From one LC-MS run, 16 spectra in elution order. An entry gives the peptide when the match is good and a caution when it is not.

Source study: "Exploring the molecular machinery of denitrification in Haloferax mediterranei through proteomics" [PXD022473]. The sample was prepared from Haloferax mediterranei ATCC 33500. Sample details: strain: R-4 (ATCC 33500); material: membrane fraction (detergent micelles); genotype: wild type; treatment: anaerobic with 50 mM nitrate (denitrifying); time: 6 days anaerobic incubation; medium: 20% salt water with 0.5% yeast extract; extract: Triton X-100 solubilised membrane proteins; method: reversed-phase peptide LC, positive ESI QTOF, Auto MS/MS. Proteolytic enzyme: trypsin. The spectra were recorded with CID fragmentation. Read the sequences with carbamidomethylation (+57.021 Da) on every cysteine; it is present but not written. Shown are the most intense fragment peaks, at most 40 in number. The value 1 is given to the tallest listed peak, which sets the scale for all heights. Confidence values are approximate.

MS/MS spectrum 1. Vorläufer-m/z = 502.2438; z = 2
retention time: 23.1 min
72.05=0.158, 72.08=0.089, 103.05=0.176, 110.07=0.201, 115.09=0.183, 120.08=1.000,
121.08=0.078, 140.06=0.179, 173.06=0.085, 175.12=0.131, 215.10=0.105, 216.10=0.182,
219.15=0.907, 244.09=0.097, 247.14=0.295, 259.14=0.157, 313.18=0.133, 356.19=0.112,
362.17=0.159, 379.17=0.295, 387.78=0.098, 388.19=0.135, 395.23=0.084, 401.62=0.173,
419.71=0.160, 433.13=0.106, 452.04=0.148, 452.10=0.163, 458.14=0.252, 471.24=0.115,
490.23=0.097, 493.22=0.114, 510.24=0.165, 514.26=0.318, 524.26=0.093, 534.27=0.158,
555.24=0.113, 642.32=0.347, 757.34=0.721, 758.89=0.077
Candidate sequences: no confident match
Observed mass: 1002.473 Da

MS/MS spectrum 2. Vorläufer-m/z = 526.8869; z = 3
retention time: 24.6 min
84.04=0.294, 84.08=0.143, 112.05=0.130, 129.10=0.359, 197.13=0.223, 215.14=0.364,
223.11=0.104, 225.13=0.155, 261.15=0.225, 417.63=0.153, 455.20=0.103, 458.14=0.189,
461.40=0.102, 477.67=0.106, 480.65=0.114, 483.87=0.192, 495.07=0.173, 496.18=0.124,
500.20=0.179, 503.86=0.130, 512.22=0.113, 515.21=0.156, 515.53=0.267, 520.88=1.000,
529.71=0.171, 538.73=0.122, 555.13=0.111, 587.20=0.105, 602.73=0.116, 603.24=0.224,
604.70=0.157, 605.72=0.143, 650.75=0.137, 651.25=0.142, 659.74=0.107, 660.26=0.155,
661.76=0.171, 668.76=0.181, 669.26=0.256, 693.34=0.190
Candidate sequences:
1. EIMEAEGYNKDNK with a calcium ion in place of two protons (+37.947 Da) (unlocalised): 40%
Observed mass: 1577.639 Da
Marked peaks: 84.04 [E-H2O immonium]; 84.08 [K-NH3 immonium]; 129.10 [y1-H2O]; 215.14 [a2]; 261.15 [y2]; 483.87 [y12³⁺]; 520.88 [prec-H2O³⁺]; 529.71 [y9-H2O²⁺]; 603.24 [y10²⁺]; 650.75 [b11-H2O²⁺]; 659.74 [b11²⁺]; 668.76 [y11²⁺]; 669.26 [y11²⁺+i]

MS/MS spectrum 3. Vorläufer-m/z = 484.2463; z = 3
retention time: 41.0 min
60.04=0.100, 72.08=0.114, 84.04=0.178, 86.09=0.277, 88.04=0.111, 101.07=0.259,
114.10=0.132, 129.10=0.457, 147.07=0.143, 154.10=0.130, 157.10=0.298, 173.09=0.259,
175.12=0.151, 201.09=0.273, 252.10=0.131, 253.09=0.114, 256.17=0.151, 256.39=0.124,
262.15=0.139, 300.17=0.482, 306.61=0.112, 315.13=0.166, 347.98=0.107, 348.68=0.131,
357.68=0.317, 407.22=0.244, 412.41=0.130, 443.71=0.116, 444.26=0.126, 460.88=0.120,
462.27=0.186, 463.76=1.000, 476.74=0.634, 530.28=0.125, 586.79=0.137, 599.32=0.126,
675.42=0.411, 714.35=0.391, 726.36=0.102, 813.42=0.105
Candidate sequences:
1. AESSGDTQPKFLK(carb): 25%
2. AESSGDTQPK(carb)FLK: 15%
The fragments leave the site open.
Observed mass: 1449.717 Da
Marked peaks, assuming the first: 60.04 [S immonium]; 84.04 [E-H2O immonium]; 86.09 [L/I immonium]; 88.04 [D immonium]; 101.07 [Q immonium]; 173.09 [a2]; 201.09 [b2]; 530.28 [y9-NH3²⁺]; 675.42 [y5]

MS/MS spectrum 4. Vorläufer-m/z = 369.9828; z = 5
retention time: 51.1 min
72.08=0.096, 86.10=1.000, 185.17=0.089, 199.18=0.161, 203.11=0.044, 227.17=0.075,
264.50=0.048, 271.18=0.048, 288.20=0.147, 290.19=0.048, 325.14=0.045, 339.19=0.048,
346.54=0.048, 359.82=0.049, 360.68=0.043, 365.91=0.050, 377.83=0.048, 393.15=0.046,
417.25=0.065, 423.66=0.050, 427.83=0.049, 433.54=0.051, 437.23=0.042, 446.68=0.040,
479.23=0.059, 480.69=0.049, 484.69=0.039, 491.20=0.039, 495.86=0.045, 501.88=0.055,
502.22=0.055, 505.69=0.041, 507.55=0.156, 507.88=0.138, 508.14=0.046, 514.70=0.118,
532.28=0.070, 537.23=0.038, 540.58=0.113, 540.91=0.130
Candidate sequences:
1. LLVGHGAGISENAGDELR, carrying a calcium ion in place of two protons (+37.947 Da) at an undetermined site: 25%
Observed mass: 1844.878 Da
Marked peaks: 72.08 [V immonium]; 86.10 [L/I immonium]; 199.18 [a2]; 227.17 [b2]; 271.18 [y2-NH3]; 288.20 [y2]; 417.25 [y3]; 505.69 [y9-H2O²⁺]; 507.55 [y15³⁺]; 514.70 [y9²⁺]; 532.28 [y4]; 540.58 [y16³⁺]

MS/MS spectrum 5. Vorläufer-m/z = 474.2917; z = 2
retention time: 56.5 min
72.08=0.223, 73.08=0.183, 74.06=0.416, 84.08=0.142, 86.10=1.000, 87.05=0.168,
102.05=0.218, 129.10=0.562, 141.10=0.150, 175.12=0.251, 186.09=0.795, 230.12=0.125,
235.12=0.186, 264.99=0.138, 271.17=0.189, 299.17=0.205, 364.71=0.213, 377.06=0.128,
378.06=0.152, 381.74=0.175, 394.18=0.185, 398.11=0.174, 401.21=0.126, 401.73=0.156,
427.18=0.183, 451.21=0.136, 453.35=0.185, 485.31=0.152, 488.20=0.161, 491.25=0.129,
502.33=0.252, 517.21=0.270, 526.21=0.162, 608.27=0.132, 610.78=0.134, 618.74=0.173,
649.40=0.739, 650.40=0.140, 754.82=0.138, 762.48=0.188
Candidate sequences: unassigned
Observed mass: 946.569 Da

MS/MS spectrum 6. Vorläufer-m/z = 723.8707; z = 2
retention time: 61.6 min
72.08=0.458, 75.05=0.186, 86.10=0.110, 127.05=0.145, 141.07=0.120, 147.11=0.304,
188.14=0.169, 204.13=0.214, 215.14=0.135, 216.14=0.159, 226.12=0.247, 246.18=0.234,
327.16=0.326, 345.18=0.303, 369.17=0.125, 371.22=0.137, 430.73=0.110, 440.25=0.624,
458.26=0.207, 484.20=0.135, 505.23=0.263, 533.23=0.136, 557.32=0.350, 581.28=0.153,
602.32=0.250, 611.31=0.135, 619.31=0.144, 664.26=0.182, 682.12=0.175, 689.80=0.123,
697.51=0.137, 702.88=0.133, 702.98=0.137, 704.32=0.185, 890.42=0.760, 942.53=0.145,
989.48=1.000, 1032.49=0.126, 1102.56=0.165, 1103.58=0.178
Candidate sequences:
1. (carb)-TVTIVGSQLGDEGK: 90%
Mods: carbamylation on the N-terminus; Chemical formula: C60H103N17O24; Calculated mass: 1445.7362 Da; Mass error: -6.5 ppm; Observed mass: 1445.727 Da; Order taken from the database: T1-V2, G6-L9, G10-E12
Marked peaks: 72.08 [V immonium]; 86.10 [L/I immonium]; 147.11 [y1]; 204.13 [y2]; 215.14 [internal TI]; 226.12 [b2-H2O]; 327.16 [b3-H2O]; 345.18 [b3]; 440.25 [b4-H2O]; 458.26 [b4]; 505.23 [y5]; 557.32 [b5]; 602.32 [y12²⁺]; 890.42 [y9]; 942.53 [b9]; 989.48 [y10]; 1102.56 [y11]

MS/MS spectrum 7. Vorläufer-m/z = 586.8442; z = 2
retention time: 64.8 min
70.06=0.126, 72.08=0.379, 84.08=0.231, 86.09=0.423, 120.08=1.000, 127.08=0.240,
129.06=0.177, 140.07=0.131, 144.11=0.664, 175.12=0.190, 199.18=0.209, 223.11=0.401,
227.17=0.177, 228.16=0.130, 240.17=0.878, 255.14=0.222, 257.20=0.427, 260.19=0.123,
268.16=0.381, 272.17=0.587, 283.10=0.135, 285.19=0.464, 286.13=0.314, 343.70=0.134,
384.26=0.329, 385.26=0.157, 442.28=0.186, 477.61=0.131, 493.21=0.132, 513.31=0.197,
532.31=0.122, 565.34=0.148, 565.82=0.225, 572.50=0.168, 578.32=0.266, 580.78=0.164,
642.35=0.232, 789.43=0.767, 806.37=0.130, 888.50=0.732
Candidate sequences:
1. K(carb)IVFEAGIPR: 85%
Mods: carbamylation on K1; Chemical formula: C54H89N15O14; Calculated mass: 1171.6713 Da; Mass error: +2.1 ppm; Observed mass: 1171.674 Da; Order taken from the database: K1-I2
Marked peaks: 70.06 [P immonium]; 72.08 [V immonium]; 86.09 [L/I immonium]; 120.08 [F immonium]; 144.11 [a1]; 175.12 [y1]; 255.14 [y2-NH3]; 257.20 [a2]; 268.16 [b2-NH3]; 272.17 [y2]; 285.19 [b2]; 384.26 [b3]; 385.26 [y3]; 442.28 [y4]; 513.31 [y5]; 578.32 [prec-NH3²⁺]; 642.35 [y6]; 789.43 [y7]; 888.50 [y8]

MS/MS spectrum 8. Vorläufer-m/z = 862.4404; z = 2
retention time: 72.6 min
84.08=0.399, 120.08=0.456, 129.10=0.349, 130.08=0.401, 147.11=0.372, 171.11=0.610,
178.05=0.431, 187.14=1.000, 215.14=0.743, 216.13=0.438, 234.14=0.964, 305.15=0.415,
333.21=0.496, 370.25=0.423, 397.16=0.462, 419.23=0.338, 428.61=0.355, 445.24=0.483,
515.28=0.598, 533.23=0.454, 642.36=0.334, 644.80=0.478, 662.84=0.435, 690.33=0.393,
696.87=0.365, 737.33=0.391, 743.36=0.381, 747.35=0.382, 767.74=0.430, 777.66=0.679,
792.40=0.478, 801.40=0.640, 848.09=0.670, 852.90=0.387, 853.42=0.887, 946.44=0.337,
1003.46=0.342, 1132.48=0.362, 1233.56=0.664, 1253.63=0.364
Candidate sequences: unidentified
Observed mass: 1722.866 Da

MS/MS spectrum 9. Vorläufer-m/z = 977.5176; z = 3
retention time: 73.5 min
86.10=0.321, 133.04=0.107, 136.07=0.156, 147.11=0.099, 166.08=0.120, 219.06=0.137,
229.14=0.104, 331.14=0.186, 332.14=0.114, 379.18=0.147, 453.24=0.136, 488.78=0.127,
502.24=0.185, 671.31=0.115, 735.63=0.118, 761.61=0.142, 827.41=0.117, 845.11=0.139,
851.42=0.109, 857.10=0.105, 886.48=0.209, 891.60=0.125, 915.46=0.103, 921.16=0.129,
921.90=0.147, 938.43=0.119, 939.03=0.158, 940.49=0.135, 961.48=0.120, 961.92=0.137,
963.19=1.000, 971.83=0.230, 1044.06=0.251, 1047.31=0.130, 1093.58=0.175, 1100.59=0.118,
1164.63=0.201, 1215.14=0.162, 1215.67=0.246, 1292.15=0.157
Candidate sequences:
1. LGCK(carb)TQLSDLSEPVRVEPLPHADVVK: 40%
Observed mass: 2929.531 Da
Marked peaks: 86.10 [L/I immonium]; 133.04 [C(cam) immonium]; 147.11 [y1]; 331.14 [b3]; 502.24 [b4]; 827.41 [b7-NH3]; 886.48 [y16²⁺]; 971.83 [prec-NH3³⁺]; 1044.06 [y19²⁺]; 1100.59 [y20²⁺]; 1164.63 [y21²⁺]; 1215.14 [y22²⁺]

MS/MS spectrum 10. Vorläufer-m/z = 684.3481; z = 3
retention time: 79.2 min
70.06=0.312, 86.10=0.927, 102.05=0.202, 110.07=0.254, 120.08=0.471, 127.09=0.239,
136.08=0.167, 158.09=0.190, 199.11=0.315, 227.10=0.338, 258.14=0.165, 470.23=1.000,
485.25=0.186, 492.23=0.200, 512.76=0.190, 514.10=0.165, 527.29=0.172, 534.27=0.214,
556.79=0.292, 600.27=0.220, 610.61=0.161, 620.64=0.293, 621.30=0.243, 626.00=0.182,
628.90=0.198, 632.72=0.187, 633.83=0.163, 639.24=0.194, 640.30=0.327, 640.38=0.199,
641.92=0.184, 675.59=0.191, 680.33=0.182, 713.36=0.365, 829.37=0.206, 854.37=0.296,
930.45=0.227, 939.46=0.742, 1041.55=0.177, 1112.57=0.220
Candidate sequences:
1. LLHYIK(carb)DDAPELDFYR: 40%
Observed mass: 2050.022 Da
Marked peaks: 70.06 [P immonium]; 86.10 [L/I immonium]; 102.05 [E immonium]; 110.07 [H immonium]; 120.08 [F immonium]; 136.08 [Y immonium]; 158.09 [y1-NH3]; 199.11 [internal PE-CO]; 227.10 [internal PE]; 470.23 [y7²⁺]; 485.25 [y3]; 512.76 [b8-NH3²⁺]; 527.29 [b4]; 556.79 [b9²⁺]; 600.27 [y4]; 640.38 [b5]; 713.36 [y5]; 930.45 [b15-NH3²⁺]; 939.46 [y7]; 1041.55 [b8]; 1112.57 [b9]

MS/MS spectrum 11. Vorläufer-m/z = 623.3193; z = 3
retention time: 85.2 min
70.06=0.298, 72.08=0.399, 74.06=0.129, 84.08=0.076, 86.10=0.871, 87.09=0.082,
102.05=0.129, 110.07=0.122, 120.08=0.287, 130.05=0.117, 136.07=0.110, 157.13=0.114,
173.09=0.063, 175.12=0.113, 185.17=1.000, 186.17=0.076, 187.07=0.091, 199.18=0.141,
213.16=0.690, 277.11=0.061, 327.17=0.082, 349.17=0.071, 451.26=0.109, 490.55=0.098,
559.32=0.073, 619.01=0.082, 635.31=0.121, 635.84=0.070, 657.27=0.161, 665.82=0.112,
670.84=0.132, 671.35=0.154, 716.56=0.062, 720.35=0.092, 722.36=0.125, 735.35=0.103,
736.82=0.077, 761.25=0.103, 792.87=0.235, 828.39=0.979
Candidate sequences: not identified
Observed mass: 1866.936 Da

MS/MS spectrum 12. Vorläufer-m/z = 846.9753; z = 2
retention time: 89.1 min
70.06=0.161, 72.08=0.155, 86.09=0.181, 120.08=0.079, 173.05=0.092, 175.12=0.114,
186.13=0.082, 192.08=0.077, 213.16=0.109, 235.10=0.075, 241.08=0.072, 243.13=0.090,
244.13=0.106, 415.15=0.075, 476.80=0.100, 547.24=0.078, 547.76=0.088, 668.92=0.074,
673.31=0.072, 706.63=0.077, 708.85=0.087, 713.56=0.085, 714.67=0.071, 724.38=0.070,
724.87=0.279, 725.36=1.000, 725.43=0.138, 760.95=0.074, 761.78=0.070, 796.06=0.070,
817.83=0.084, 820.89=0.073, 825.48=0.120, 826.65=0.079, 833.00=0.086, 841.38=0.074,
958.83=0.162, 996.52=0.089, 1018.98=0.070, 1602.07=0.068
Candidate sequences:
1. (carb)-EAGGGLLTGVHVTGLLR: 40%
Observed mass: 1691.936 Da
Marked peaks: 72.08 [V immonium]; 86.09 [L/I immonium]; 173.05 [b1]; 175.12 [y1]; 415.15 [b5]; 725.43 [y15²⁺]; 760.95 [y16²⁺]

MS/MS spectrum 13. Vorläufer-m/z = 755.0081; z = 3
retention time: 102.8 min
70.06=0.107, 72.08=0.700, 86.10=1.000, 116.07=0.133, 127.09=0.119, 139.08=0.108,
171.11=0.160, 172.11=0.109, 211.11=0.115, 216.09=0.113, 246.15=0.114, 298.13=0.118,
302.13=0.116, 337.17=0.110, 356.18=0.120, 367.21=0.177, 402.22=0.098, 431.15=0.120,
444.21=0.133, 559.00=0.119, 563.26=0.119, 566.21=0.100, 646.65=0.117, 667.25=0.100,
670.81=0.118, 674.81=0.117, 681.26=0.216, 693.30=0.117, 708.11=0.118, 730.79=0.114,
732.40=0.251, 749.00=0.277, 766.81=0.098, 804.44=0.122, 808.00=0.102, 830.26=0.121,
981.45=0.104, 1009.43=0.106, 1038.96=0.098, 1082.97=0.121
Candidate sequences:
1. VSDAAYDELETEVAPFLEAR with a calcium ion in place of two protons (+37.947 Da); the site is not settled: 40%
Observed mass: 2262.002 Da
Marked peaks: 70.06 [P immonium]; 72.08 [V immonium]; 86.10 [L/I immonium]; 246.15 [y2]; 302.13 [b3]; 402.22 [y7²⁺]; 444.21 [b5]; 732.40 [y6]; 749.00 [prec-H2O³⁺]; 981.45 [y17²⁺]; 1038.96 [y18²⁺]

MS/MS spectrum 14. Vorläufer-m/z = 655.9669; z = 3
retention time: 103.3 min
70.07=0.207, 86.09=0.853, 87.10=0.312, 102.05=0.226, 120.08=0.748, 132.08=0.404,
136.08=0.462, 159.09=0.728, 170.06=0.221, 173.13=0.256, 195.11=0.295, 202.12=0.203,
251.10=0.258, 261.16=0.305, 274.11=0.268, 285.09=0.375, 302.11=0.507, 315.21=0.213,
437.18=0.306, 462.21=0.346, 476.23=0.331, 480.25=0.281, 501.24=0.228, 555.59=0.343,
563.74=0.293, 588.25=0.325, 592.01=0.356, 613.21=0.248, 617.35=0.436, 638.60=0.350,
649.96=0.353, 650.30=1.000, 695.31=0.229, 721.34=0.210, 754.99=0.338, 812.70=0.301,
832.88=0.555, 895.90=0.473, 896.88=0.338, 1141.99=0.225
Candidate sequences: none found
Observed mass: 1964.879 Da

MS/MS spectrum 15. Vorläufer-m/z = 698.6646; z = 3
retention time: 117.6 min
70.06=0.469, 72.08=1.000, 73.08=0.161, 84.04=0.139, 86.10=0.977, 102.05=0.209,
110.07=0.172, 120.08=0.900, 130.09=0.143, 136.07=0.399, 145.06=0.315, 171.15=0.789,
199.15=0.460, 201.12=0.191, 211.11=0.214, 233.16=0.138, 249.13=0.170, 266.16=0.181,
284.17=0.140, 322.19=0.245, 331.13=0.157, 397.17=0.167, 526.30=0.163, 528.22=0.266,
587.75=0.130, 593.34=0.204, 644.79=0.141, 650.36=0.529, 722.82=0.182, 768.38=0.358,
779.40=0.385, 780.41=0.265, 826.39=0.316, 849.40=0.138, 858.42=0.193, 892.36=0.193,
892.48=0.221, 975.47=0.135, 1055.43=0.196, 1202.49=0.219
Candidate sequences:
1. SGADLDPVDYFIEGGTLFR and a sodium ion in place of a proton (+21.982 Da), position not fixed by the fragments: 90%
Observed mass: 2092.972 Da
Marked peaks: 70.06 [P immonium]; 72.08 [V immonium]; 73.08 [V immonium+i]; 86.10 [L/I immonium]; 102.05 [E immonium]; 120.08 [F immonium]; 136.07 [Y immonium]; 145.06 [b2]; 322.19 [y2]; 331.13 [b4]; 593.34 [y5]; 650.36 [y6]; 768.38 [y13²⁺]; 779.40 [y7]; 892.36 [b9]; 892.48 [y8]; 975.47 [y17²⁺]; 1055.43 [b10]; 1202.49 [b11]

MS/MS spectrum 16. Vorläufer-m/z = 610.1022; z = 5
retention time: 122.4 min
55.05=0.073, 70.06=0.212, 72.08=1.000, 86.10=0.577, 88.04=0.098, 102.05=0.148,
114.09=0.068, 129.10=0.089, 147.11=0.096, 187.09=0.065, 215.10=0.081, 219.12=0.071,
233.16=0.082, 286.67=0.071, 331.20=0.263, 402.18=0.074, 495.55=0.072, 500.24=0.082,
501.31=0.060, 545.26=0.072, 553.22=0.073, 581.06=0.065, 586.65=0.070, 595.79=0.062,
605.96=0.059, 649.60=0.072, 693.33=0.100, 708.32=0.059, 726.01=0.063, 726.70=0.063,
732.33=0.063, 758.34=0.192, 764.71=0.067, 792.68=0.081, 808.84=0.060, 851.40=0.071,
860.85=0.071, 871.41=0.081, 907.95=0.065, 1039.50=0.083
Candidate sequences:
1. RDEVEELVDFIDSYESVGVVGVAGIPSK with a potassium ion in place of a proton (+37.956 Da) (unlocalised): 40%
Observed mass: 3045.475 Da
Marked peaks: 70.06 [P immonium]; 72.08 [V immonium]; 86.10 [L/I immonium]; 88.04 [D immonium]; 147.11 [y1]; 286.67 [y6²⁺]; 331.20 [y3]; 500.24 [b4]; 501.31 [y5]; 758.34 [b6]; 851.40 [y17²⁺]; 871.41 [b7]; 907.95 [y18²⁺]